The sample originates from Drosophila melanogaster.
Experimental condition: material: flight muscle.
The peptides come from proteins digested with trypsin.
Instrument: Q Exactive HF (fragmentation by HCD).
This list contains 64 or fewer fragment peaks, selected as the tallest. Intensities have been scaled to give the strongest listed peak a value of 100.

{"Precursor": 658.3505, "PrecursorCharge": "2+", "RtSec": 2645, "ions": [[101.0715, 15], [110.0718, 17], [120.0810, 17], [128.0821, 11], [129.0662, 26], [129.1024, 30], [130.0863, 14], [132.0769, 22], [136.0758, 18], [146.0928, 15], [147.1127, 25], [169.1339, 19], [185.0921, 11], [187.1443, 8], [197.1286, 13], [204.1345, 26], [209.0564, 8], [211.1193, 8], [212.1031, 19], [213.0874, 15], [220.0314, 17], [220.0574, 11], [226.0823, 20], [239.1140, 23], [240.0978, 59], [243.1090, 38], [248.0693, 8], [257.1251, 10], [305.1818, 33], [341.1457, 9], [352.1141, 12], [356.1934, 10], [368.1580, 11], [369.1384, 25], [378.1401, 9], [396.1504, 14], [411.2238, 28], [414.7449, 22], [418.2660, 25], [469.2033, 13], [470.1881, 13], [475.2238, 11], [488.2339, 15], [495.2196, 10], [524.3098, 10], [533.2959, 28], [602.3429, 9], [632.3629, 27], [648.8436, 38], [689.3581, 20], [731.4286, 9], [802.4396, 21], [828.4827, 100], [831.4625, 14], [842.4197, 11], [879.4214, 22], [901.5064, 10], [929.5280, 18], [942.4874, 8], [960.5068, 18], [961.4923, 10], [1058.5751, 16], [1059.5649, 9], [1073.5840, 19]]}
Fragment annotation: 101.0715 is imm Q; 129.1024 is y1-H2O+; 130.0863 is y1-NH3+; 147.1127 is y1+; 226.0823 is b2-NH3+; 243.1090 is b2+; 356.1934 is b3+; 831.4625 is y7+; 942.4874 is y8-H2O+; 960.5068 is y8+; 1073.5840 is y9+
Matches:
- NQIETQVNELK 90%
Modified residues: none | Formula: C55H94N16O21 | Error: +6.5 ppm | Intensity explained: 18% | Bond coverage: 4 of 10 | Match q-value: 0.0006 | Observed mass: 1314.686 Da | Stretches of unproven order: N1-Q2, T5-L10